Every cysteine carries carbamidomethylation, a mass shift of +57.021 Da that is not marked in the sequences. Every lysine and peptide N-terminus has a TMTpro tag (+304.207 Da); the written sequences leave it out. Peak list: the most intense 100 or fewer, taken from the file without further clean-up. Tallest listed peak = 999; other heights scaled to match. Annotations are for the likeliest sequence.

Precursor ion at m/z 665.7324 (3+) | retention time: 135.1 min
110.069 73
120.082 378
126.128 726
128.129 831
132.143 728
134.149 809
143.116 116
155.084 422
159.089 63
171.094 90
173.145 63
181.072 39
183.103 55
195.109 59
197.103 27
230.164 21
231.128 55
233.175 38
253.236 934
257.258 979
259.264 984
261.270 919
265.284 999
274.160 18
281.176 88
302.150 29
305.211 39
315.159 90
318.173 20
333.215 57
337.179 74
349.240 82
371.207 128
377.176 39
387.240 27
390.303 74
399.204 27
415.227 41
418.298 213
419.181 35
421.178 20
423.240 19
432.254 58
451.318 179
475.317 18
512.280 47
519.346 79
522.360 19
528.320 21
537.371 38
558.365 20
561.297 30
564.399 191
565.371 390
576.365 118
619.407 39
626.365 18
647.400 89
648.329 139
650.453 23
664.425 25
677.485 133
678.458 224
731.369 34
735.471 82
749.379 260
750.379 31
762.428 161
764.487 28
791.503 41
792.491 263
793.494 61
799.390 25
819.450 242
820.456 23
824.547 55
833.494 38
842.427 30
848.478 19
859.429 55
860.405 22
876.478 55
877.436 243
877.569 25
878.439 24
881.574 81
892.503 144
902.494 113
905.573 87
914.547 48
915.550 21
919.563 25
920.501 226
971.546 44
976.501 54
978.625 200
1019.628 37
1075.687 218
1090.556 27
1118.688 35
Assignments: tag reporter at 128.129, tag reporter at 134.149, tag reporter at 132.143, tag reporter at 126.128, imm(F) at 120.082, b6 at 819.450, b7 at 920.501, y7 at 1075.687, b1 at 418.298, y6 at 978.625, y2 at 564.399, y1 at 451.318, b5 at 762.428, a7 at 892.503, y3 at 677.485, b3 at 576.365, b7-H2O at 902.494, b4 at 647.400, y5 at 881.574, b2 at 519.346, a1 at 390.303, y4 at 824.547, a4 at 619.407, tag ion at 305.211, internal PGF at 302.150, internal PPGF at 399.204, b6 isotope at 820.456
Call: LTGADGTPPGFLLK (0.99)
Monoisotopic mass: 1994.1698 Da | Explained intensity: 39% | Bonds covered: 13 of 13 | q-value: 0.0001 | Observed mass: 1994.175 Da
Probably co-isolated: LFIGGLNVQTSESGLR, charge 3, m/z 665.71; its peaks: y4 at 432.254, y5 at 561.297, y6 at 648.329, b4 at 735.471, y7 at 749.379, b5 at 792.491, y8 at 877.436, b6 at 905.573, y9 at 976.501, b8 at 1118.688

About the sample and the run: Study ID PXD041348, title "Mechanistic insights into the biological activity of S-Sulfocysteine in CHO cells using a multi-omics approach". Sample organism: Cricetulus griseus. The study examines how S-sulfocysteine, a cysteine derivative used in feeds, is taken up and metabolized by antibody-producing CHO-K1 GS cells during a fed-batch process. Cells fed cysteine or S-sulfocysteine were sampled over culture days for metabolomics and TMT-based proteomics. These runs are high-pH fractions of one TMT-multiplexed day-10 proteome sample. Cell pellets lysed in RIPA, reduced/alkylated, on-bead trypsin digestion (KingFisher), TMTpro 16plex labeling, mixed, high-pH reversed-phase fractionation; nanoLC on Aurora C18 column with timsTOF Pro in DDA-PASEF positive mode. The sample: run type: fraction series; strain: CHO-K1 GS; material: cells; extract: tryptic peptides, high pH reversed-phase fraction; fraction: fraction 4. Peptides were produced with trypsin as the protease. Mass spectrometer: timsTOF Pro.